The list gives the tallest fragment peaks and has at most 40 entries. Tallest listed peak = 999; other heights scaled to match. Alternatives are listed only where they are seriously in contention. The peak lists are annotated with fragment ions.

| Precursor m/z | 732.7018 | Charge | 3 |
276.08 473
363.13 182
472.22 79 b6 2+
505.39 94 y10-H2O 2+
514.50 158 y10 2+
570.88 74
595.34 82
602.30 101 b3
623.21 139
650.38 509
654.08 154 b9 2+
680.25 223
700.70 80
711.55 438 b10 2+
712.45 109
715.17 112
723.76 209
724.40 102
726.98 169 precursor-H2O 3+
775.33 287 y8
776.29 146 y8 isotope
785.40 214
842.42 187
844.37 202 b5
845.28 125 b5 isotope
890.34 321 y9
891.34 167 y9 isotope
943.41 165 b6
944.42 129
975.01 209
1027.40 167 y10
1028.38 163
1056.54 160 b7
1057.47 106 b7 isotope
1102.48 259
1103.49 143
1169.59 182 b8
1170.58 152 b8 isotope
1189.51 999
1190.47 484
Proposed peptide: (tmt)-EQDLEVILHN(deam)GAC(cam)SPGAR
Assignment confidence: very likely, 85%
Modified residues: a TMT 6/10/11-plex tag on the N-terminus, deamidation on N10 and carbamidomethylation on C13
Calculated monoisotopic mass: 2195.0844 Da
Precursor error: -0.4 ppm
Backbone bonds with an ion: 7 of 17
Protein match: von Willebrand factor (VWF, P04275)
Taxon: Homo sapiens
Measured neutral mass: 2195.084 Da
Order taken from the database: E1-D3, L4-E5, G11-R18

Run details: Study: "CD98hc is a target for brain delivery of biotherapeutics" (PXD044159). The sample was obtained from Homo sapiens. Proteins were subjected to digestion with trypsin. Note that the data were acquired on Orbitrap Fusion with CID fragmentation. Fragment m/z values are accurate only to about 0.5.